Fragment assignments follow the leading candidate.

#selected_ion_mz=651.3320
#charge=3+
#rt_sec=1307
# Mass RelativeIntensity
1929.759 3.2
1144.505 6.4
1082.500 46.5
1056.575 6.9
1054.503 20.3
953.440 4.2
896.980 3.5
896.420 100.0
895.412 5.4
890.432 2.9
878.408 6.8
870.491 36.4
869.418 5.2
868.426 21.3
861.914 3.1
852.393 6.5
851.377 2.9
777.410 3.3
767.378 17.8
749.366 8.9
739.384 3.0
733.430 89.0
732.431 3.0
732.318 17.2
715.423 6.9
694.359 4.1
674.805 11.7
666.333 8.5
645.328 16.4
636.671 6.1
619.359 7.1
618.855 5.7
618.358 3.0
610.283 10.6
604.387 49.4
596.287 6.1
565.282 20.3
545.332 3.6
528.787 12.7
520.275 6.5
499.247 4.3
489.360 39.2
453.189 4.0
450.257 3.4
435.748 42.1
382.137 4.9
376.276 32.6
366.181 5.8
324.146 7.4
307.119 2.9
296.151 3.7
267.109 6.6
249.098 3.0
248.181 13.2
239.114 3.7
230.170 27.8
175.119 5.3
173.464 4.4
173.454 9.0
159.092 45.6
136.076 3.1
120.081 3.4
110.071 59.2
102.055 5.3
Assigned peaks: 102.055 is E immonium, 110.071 is H immonium, 136.076 is Y immonium, 159.092 is W immonium, 230.170 is cleaved tag, 239.114 is internal HE-CO, 249.098 is internal HE-H2O, 267.109 is internal HE, 296.151 is internal WH-CO, 324.146 is internal WH, 376.276 is y1, 382.137 is internal HED, 435.748 is y5++, 450.257 is b2, 453.189 is internal EWH, 489.360 is y2, 520.275 is y6-NH3++, 528.787 is y6++, 565.282 is b3, 604.387 is y3, 610.283 is b8++, 645.328 is prec-H2O+++, 666.333 is b4, 674.805 is b9++, 694.359 is y9++, 715.423 is y4-H2O, 732.318 is b10++, 733.430 is y4, 739.384 is a5, 749.366 is b5-H2O, 767.378 is b5, 868.426 is a6, 870.491 is y5, 878.408 is b6-H2O, 896.420 is b6, 1054.503 is a7, 1056.575 is y6, 1082.500 is b7
Interpretation: [TMT6plex]-GYDTTEWHEDLK[TMT6plex]
Est. probability: 0.99
Molecular formula: C82[13C]8H132N18[15N]2O28; Error: +0.6 ppm; Matched intensity: 86%; Bonds covered: 10 of 11; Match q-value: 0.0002; Protein's organism: Homo sapiens; Neutral mass: 1950.974 Da

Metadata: Taxonomy: Homo sapiens. Conditions of this sample: material: sperm from semen; clinical group: normal. Enzyme: trypsin. For these measurements the instrument was Orbitrap Fusion and fragmentation was done by HCD.